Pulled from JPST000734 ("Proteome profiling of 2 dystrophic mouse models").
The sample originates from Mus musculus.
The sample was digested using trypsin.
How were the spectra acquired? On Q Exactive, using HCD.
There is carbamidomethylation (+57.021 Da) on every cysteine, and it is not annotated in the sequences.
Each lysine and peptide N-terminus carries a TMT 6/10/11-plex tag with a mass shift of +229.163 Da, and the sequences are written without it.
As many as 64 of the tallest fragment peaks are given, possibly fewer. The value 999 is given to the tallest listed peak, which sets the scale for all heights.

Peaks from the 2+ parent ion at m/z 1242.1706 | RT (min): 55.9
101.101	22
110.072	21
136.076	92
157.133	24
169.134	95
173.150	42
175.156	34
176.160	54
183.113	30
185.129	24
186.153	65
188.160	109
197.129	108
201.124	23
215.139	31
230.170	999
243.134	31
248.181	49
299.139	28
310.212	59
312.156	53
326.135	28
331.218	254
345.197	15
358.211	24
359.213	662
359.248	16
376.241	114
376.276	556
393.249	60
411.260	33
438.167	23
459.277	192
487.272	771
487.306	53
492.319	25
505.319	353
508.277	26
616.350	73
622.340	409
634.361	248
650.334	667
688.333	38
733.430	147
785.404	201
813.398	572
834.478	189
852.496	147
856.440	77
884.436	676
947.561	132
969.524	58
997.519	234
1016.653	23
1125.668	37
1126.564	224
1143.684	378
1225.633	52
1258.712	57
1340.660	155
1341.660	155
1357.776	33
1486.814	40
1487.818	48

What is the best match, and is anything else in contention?
EQYYAIEVDPVLTVEEK (0.99)

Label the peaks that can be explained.
136.08 immonium Y | 157.13 int. AI-CO | 169.13 int. PV-CO | 183.11 int. TV-H2O | 185.13 int. AI | 197.13 int. PV | 201.12 int. TV | 215.14 int. LT | 230.17 cleaved tag | 243.13 int. IE | 310.21 int. PVL | 312.16 int. VDP | 331.22 a1 | 359.21 b1 | 359.25 y1-NH3 | 376.28 y1 | 411.26 int. PVLT | 459.28 a2 | 487.27 b2 | 487.31 y2-H2O | 505.32 y2 | 616.35 y3-H2O | 622.34 a3 | 634.36 y3 | 650.33 b3 | 733.43 y4 | 785.40 a4 | 813.40 b4 | 834.48 y5 | 856.44 a5 | 884.44 b5 | 947.56 y6 | 969.52 a6 | 997.52 b6 | 1125.67 y8-H2O | 1126.56 b7 | 1143.68 y8 | 1225.63 b8 | 1258.71 y9 | 1340.66 b9 | 1341.66 b9+i | 1357.78 y10 | 1486.81 y11 | 1487.82 y11+i

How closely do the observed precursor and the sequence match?
The calculated m/z is 1242.1697, so the error is +0.7 ppm.

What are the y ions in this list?
y1, y2, y3, y4, y5, y6, y8, y9, y10 and y11.

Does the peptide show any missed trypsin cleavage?
None were missed.

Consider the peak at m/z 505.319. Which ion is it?
At m/z 505.319 the ion is y2, which denotes the last 2 residues (EK), charge 1+.